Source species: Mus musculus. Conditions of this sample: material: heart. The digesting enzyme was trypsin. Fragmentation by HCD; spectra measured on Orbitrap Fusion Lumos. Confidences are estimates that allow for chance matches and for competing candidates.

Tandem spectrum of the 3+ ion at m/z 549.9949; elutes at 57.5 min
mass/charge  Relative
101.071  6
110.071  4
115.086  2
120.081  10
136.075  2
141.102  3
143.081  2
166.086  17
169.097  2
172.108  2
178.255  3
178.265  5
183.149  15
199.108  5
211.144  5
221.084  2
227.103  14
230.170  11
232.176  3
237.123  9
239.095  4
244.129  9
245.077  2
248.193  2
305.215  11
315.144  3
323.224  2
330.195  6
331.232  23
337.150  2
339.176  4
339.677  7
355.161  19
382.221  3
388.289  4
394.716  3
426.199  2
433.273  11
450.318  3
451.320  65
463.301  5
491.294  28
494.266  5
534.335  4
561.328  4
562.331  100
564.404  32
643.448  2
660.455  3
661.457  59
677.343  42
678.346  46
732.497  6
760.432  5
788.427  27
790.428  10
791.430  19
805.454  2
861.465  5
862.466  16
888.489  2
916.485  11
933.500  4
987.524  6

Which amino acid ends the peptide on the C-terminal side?
It is lysine (K).

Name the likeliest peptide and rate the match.
1) (+304.21)-WAPEQAPLK(+304.21): 99%

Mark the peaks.
562.331 [b2], 451.320 [y1], 661.457 [y3], 564.404 [y2], 491.294 [b1], 788.427 [b4], 331.232 [y3++], 355.161 [int(PEQ)], 183.149 [int(PL-CO)], 227.103 [int(PE)], 916.485 [b5], 305.215 [cleaved tag], 987.524 [b6], 101.071 [imm Q], 732.497 [y4], 199.108 [int(PE-CO)], 211.144 [int(PL)], 760.432 [a4], 463.301 [a1], 534.335 [a2], 141.102 [int(AP-CO)], 426.199 [int(APEQ)], 337.150 [int(PEQ-H2O)], 643.448 [y3-H2O], 888.489 [a5], 169.097 [int(AP)]

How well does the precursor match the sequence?
Error in ppm: -0.8 (calculated m/z 549.9953).